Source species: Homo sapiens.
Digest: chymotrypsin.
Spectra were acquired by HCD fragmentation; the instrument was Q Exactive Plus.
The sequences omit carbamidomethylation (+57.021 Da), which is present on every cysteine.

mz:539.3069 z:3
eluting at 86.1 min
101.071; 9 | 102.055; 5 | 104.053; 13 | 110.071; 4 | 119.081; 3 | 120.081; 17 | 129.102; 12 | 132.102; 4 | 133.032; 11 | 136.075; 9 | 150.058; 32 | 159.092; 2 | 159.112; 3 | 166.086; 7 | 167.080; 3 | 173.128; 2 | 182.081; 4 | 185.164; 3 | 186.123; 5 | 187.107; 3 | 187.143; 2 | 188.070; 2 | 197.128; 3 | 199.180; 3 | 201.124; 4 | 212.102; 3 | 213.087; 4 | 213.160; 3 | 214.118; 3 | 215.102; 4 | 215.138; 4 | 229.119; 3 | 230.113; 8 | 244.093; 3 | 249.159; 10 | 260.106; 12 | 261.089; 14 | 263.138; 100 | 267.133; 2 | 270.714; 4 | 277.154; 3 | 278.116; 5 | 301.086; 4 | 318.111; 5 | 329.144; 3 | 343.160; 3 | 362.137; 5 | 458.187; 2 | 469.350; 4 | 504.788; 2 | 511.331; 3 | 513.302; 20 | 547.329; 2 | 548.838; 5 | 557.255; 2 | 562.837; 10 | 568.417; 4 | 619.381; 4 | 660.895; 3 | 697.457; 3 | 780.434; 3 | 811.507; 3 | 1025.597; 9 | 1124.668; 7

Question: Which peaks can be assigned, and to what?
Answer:
m/z 150.058: y1
m/z 278.116: y2
m/z 129.102: b2++
m/z 469.350: b4
m/z 568.417: b5
m/z 697.457: b6
m/z 811.507: b7
m/z 1025.597: b9
m/z 513.302: b9++
m/z 1124.668: b10
m/z 562.837: b10++
m/z 619.381: b11++
m/z 260.106: y2-H2O
m/z 261.089: y2-NH3
m/z 362.137: y3-NH3
m/z 504.788: b9-NH3++
m/z 660.895: b12-H2O++
m/z 329.144: int(NVD)
m/z 343.160: int(VEN)
m/z 458.187: int(ENVD)
m/z 101.071: Q immonium
m/z 102.055: E immonium
m/z 104.053: M immonium

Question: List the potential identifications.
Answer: KKLVVENVDVLTQM, 99%